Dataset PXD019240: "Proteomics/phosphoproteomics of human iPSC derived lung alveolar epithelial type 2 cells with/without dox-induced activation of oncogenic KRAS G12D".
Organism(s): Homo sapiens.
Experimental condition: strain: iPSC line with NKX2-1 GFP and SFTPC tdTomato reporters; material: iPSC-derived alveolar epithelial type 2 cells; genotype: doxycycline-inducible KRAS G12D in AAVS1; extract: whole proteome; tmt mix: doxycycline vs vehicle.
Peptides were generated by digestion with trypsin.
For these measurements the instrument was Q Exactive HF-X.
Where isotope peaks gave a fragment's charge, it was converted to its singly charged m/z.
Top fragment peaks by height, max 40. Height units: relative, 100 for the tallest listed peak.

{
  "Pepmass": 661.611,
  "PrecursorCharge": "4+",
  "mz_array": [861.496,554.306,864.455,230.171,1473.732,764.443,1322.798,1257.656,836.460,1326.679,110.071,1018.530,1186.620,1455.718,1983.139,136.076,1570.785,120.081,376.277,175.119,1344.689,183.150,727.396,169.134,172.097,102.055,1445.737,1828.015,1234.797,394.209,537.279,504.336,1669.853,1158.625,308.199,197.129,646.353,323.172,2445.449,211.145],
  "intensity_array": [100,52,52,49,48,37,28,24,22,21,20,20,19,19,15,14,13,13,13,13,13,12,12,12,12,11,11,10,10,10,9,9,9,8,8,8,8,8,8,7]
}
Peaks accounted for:
y1: 175.12
y5: 554.31
y7: 764.44
y8: 861.50
b7: 727.40
b8: 864.46
b10: 1018.53
b12: 1186.62
b13: 1257.66
b14: 1344.69
b15: 1473.73
b16: 1570.79
b17: 1669.85
y5-NH3: 537.28
b14-H2O: 1326.68
b15-H2O: 1455.72
a8: 836.46
a12: 1158.63
a15: 1445.74
internal PV-CO: 169.13
internal LP-CO: 183.15
internal PV: 197.13
internal LP: 211.15
internal LPP: 308.20
internal PGPA: 323.17
internal PGPAA: 394.21
imm. E: 102.06
imm. H: 110.07
cleaved tag: 230.17
Suggested sequence: (+229.16)-GPSAAGGHPGPAASEPVLPPLPGPQR, 0.99
Molecular formula: C115[13C]4H188N33[15N]O34
Explained intensity: 82%
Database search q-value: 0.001
From protein: PIDD1 alternative open reading frame protein (PIDD1, C0HMD6)
Position in protein: 84-109
Protein's organism: Homo sapiens
Order not shown by the fragments: G1-G7, P9-G10, P11-A12, P20-L21, P22-Q25